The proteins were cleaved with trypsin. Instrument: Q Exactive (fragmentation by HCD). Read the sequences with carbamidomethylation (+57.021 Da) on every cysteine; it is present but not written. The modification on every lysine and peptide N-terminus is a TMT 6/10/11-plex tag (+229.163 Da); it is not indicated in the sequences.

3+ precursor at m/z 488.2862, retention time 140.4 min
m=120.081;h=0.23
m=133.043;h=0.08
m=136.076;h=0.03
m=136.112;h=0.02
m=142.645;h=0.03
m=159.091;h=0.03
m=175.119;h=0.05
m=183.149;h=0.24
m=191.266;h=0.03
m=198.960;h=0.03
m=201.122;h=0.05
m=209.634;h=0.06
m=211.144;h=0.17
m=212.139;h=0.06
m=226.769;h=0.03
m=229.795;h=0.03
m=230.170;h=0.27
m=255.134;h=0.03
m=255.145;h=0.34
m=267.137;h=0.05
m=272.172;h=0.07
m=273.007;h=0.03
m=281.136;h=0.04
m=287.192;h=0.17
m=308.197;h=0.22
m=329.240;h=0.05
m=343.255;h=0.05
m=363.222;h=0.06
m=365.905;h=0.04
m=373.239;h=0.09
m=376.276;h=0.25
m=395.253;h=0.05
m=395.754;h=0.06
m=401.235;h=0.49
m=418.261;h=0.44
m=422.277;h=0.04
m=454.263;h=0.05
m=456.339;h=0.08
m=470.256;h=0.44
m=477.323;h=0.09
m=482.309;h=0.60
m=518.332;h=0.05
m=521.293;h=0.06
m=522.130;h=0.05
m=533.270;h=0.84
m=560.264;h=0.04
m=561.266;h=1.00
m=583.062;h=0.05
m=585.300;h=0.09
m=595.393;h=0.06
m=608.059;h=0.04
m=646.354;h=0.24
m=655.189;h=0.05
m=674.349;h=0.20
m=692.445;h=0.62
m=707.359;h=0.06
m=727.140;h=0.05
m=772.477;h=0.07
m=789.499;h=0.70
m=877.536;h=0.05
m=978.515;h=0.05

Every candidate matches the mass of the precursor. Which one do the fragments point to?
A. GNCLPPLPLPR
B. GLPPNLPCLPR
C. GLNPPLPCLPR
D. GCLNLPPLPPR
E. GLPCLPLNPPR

Select A (GNCLPPLPLPR). Matched b and y ions by option: 11 for A, 3 for B, 3 for C, 7 for D and 3 for E.

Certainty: near certain
Interpreted peaks:
133.04 → Imm-C(cam)
175.12 → y1
183.15 → int LP-CO
211.14 → int LP
230.17 → cleaved tag
255.15 → y2-NH3
272.17 → y2
287.19 → b1
308.20 → int LPP
373.24 → a2
395.25 → y7²⁺
401.24 → b2
482.31 → y4
518.33 → int PPLPL
533.27 → a3
561.27 → b3
595.39 → y5
646.35 → a4
674.35 → b4
692.45 → y6
772.48 → y7-NH3
789.50 → y7